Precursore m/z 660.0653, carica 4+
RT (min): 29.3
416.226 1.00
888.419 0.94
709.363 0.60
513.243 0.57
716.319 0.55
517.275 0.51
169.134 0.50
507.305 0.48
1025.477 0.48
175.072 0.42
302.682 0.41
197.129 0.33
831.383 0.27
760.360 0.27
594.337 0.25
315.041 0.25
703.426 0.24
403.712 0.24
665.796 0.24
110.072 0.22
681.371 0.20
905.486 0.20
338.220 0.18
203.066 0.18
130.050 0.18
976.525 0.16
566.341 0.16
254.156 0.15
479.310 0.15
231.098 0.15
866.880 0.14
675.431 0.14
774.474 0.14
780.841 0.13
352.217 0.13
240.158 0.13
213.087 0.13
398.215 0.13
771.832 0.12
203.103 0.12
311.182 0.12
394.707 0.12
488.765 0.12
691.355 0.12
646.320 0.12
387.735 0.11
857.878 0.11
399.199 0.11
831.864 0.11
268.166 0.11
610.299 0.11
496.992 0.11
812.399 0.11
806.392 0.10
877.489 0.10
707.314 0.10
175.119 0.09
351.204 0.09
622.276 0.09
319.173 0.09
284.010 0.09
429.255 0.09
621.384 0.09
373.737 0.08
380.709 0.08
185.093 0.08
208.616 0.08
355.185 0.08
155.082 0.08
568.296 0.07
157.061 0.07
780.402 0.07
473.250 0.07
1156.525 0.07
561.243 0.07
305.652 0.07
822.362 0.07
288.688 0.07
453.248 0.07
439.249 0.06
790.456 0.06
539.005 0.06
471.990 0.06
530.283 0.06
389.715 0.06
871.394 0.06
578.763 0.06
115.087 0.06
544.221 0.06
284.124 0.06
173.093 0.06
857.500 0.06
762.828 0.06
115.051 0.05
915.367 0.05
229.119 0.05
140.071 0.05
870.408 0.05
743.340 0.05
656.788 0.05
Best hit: DSPGRPVPVATETSSMHGANETPSGR (very strong, 99%)
Molecular formula: C107H173N35O41S | Observed mass: 2636.232 Da | Residues the ladder does not order: D1-S2, P3-R5, G18-A19, S24-G25
Assignments: 175.12 (y1), 319.17 (y3), 416.23 (y4), 208.62 (y4 2+), 517.28 (y5), 646.32 (y6), 760.36 (y7), 888.42 (y9), 1025.48 (y10), 1156.53 (y11), 578.76 (y11 2+), 622.28 (y12 2+), 665.80 (y13 2+), 716.32 (y14 2+), 780.84 (y15 2+), 866.88 (y17 2+), 812.40 (y24 3+), 203.07 (b2), 513.24 (b5), 610.30 (b6), 305.65 (b6 2+), 709.36 (b7), 355.19 (b7 2+), 403.71 (b8 2+), 905.49 (b9), 453.25 (b9 2+), 976.53 (b10), 488.77 (b10 2+), 398.22 (y4-H2O), 399.20 (y4-NH3), 743.34 (y7-NH3), 870.41 (y9-H2O), 871.39 (y9-NH3), 656.79 (y13-H2O 2+), 707.31 (y14-H2O 2+), 771.83 (y15-H2O 2+), 822.36 (y16-H2O 2+), 857.88 (y17-H2O 2+), 691.36 (b7-H2O), 394.71 (b8-H2O 2+), 530.28 (b11-H2O 2+), 175.07 (a2), 681.37 (a7), 877.49 (a9), 155.08 (int(PG)), 169.13 (int(PV-CO)), 173.09 (int(AT)), 185.09 (int(SP)), 197.13 (int(PV)), 203.10 (int(TE-CO)), 213.09 (int(TE-H2O)), 231.10 (int(TE)), 268.17 (int(PVA)), 311.18 (int(PGR)), 507.31 (int(PGRPV)), 110.07 (imm H)

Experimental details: The sample under study is from Homo sapiens. Protease: trypsin. For these spectra the fragmentation method was HCD.